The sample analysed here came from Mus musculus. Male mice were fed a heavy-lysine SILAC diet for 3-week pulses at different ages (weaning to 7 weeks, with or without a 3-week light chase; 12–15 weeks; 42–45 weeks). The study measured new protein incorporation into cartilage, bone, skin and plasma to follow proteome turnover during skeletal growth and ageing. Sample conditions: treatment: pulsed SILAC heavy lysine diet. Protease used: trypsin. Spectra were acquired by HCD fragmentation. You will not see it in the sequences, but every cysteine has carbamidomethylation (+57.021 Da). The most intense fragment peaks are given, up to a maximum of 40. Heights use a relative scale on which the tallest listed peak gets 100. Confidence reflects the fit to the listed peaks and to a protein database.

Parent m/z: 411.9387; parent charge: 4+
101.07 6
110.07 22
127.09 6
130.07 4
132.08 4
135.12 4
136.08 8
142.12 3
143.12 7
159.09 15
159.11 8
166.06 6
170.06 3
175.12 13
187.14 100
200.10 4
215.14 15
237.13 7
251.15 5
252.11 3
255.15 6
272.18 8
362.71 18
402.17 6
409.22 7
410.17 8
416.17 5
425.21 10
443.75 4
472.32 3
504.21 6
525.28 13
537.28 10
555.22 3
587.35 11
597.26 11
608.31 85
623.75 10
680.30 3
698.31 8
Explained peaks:
175.12: y1
425.21: y3
597.26: y5
698.31: y6
555.22: y9^2
623.75: y10^2
416.17: y10^3
680.30: y11^2
110.07: imm. H
136.08: imm. Y
159.09: imm. W
Best candidate: VWLHNCHTGDSYR (near certain)
PTMs: only the fixed ones; Monoisotopic mass: 1643.7263 Da; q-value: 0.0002; Source protein: Lysyl oxidase homolog 4 (Loxl4, Q924C6); Precursor neutral mass: 1643.726 Da; Order not fixed by the main ion series: V1-W2, N5-H7, G9-D10, S11-Y12